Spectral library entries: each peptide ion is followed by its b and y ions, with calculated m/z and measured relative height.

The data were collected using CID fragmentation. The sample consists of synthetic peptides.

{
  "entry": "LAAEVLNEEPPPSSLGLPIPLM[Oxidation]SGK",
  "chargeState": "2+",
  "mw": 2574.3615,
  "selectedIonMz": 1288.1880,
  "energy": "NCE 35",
  "peaks": [[385.208, 1, "b4"], [438.202, 2, "y4"], [484.277, 1, "b5"], [551.286, 1, "y5"], [597.361, 2, "b6"], [648.339, 25, "y6"], [658.368, 1, "y13(2+)"], [711.404, 1, "b7"], [755.421, 1, "y15(2+)"], [761.423, 1, "y7"], [803.947, 3, "y16(2+)"], [840.446, 4, "b8"], [858.475, 29, "y8"], [868.469, 1, "y17(2+)"], [969.489, 18, "b9"], [971.559, 4, "y9"], [990.011, 1, "y19(2+)"], [1028.581, 16, "y10"], [1046.553, 1, "y20(2+)"], [1066.542, 3, "b10"], [1096.088, 1, "y21(2+)"], [1141.665, 5, "y11"], [1160.609, 1, "y22(2+)"], [1163.594, 1, "b11"], [1196.127, 1, "y23(2+)"], [1228.697, 5, "y12"], [1231.646, 1, "y24(2+)"], [1260.647, 1, "b12"], [1315.729, 1, "y13"], [1347.679, 3, "b13"], [1412.782, 3, "y14"], [1434.711, 2, "b14"], [1509.834, 8, "y15"], [1547.795, 9, "b15"], [1604.817, 3, "b16"], [1606.887, 100, "y16"], [1717.901, 25, "b17"], [1735.930, 7, "y17"], [1814.953, 1, "b18"], [1864.973, 2, "y18"], [1928.037, 19, "b19"], [1979.015, 4, "y19"]]
}

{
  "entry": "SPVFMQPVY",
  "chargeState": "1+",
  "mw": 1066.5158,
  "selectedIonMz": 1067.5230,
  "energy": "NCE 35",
  "peaks": [[378.202, 7, "y3"], [431.229, 11, "b4"], [506.261, 10, "y4"], [562.269, 20, "b5"], [637.301, 3, "y5"], [690.328, 100, "b6"], [784.370, 5, "y6"], [787.381, 5, "b7"], [883.438, 1, "y7"], [886.449, 43, "b8"], [980.491, 1, "y8"]]
}

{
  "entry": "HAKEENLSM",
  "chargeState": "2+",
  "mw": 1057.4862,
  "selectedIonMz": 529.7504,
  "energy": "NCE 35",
  "peaks": [[150.058, 2, "y1"], [209.103, 21, "b2"], [237.090, 33, "y2"], [298.145, 5, "b5(2+)"], [337.198, 4, "b3"], [350.174, 3, "y3"], [355.167, 6, "b6(2+)"], [411.709, 54, "b7(2+)"], [425.702, 1, "y7(2+)"], [455.225, 100, "b8(2+)"], [464.217, 25, "y4"], [466.241, 7, "b4"], [593.260, 2, "y5"], [595.283, 17, "b5"], [709.326, 15, "b6"], [722.303, 2, "y6"], [822.410, 52, "b7"], [850.398, 26, "y7"], [909.442, 11, "b8"], [921.435, 17, "y8"]]
}